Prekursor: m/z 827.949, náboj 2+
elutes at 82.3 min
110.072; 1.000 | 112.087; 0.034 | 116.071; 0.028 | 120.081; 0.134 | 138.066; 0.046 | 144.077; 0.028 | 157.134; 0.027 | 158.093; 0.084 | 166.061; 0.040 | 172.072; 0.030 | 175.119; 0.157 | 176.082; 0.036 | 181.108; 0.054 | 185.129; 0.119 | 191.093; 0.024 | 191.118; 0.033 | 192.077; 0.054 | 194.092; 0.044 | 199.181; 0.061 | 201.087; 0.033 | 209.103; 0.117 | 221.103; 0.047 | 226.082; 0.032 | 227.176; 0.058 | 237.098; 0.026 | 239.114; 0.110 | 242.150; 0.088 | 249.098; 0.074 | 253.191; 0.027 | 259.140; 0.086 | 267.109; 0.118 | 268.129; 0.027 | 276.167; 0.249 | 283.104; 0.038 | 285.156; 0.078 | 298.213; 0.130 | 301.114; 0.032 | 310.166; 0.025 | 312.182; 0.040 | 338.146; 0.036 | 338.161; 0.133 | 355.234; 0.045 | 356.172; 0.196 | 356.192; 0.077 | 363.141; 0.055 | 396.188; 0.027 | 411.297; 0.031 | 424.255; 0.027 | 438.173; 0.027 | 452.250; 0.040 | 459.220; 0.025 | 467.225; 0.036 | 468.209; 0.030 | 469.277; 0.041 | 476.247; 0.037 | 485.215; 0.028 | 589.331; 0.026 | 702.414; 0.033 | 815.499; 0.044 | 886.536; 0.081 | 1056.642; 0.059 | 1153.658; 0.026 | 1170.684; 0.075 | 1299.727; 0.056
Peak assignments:
110.072	imm H
276.167	y2
356.172	b3
175.119	y1
120.081	imm F
338.161	b3-H2O
298.213	internal IAL
185.129	internal IA
267.109	internal HE
209.103	internal AH
239.114	internal HE-CO
242.150	internal GIA
259.140	y2-NH3
158.093	y1-NH3
886.536	y8
285.156	internal NGI
356.192	internal NGIA
1170.684	y11
249.098	internal HE-H2O
199.181	internal LI-CO
1056.642	y10
227.176	internal LI
1299.727	y12
181.108	internal AH-CO
355.234	internal GIAL
815.499	y7
283.104	internal ENG-H2O
476.247	y4
338.146	internal AHE
112.087	imm R-NH3
702.414	y6
201.087	internal AE
191.118	a2
301.114	internal ENG
411.297	internal IALI
172.072	internal NG
144.077	internal NG-CO
485.215	b4
157.134	internal IA-CO
438.173	internal HENG
1153.658	y11-NH3
589.331	y5
459.220	y4-NH3
Proposed sequence: FAHENGIALIIAETR (confidence 0.99)
Molecular formula: C74H119N21O22
Calculated monoisotopic mass: 1653.8839 Da
Bonds covered: 10 of 14
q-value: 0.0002
Protein match: E1 ubiquitin-activating enzyme (Uba1, Q8T0L3)
Observed mass: 1653.883 Da
Residues the ladder does not order: F1-H3, G6-I7, A12-E13

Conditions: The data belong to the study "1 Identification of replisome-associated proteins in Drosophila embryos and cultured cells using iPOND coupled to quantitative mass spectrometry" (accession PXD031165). The sample originates from Drosophila melanogaster. Sample details: material: whole embryos; time: 3-5 h after egg laying (post-MZT); extract: iPOND streptavidin pull-down of EdU-labelled nascent chromatin; multiplexed conditions: EdU pulse and thymidine chase replicates. Protein digestion was performed with trypsin. Fragmented by HCD.